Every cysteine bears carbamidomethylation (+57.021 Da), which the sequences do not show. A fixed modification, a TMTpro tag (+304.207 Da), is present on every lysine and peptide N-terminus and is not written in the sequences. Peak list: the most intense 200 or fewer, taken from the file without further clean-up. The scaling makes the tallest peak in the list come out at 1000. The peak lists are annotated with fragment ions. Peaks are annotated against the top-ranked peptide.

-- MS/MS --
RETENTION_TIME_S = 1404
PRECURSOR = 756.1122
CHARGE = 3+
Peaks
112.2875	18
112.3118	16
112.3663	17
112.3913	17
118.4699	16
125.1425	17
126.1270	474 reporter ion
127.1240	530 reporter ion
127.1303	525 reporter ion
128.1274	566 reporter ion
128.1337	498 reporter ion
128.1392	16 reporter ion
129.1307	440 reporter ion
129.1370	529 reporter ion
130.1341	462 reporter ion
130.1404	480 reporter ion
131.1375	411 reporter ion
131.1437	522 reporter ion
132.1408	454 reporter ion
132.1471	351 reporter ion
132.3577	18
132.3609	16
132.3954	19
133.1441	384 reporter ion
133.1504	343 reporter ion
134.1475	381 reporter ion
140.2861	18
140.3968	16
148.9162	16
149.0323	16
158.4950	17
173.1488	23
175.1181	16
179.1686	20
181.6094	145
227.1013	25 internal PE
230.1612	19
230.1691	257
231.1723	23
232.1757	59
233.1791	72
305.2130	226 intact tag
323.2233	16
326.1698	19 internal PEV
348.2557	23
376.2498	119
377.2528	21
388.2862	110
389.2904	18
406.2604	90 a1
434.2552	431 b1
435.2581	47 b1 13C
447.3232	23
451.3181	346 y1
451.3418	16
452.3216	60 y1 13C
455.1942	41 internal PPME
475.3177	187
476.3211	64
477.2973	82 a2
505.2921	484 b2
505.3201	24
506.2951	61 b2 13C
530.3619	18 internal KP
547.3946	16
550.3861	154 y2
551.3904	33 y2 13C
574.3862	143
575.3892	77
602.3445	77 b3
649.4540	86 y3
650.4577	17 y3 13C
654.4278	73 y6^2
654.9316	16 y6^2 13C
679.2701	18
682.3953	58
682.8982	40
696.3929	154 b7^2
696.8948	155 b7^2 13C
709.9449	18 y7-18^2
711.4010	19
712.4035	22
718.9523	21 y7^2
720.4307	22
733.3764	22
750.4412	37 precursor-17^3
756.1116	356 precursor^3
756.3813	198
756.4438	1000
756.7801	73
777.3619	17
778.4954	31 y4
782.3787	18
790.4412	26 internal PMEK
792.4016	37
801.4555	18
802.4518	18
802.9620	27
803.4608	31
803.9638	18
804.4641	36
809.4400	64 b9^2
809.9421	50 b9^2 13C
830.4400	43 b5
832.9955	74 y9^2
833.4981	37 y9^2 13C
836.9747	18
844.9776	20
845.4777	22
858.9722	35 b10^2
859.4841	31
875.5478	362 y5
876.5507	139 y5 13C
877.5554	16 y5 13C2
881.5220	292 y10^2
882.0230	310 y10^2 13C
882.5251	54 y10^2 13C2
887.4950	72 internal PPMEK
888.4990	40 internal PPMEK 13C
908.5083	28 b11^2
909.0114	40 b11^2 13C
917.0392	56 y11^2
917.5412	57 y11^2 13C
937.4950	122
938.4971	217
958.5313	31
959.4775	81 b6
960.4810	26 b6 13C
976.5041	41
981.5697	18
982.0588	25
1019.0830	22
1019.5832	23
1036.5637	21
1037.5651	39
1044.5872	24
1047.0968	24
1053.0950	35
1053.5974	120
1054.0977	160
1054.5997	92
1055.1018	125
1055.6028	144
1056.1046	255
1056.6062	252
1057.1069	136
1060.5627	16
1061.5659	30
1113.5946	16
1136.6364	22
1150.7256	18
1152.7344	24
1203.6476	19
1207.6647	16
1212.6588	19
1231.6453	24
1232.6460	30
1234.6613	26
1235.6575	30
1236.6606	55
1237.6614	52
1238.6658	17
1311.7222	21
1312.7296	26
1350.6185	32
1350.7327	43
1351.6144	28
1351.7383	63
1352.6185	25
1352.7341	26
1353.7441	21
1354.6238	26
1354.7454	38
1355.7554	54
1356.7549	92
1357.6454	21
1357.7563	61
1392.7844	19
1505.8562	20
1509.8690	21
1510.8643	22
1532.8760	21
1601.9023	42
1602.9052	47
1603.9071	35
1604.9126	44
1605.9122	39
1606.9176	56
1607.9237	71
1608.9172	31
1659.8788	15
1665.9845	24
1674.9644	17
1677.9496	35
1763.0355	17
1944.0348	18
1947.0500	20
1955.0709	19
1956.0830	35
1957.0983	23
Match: EAPPMEKPEVVK - almost certain, 99%
Mods: only the fixed ones | Mass error: -3.4 ppm | Cleavages seen: 10 of 11 | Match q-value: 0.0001 | Protein match: Small ribosomal subunit protein uS19 (RPS15, P62841) | Taxon: Homo sapiens | Measured neutral mass: 2265.315 Da
Likely interfering peptide: AVVPEMEK (2+, m/z 755.94): b2 475.3177, b3 574.3862, y3 711.4010, y5 937.4950, y6 1036.5637, b7 1060.5627

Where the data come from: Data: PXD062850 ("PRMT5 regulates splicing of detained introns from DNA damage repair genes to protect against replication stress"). The sample was obtained from Homo sapiens. Sample conditions: material: Merkel cell carcinoma cells. Proteins were digested with trypsin. MS/MS on Orbitrap Eclipse, fragmentation by HCD.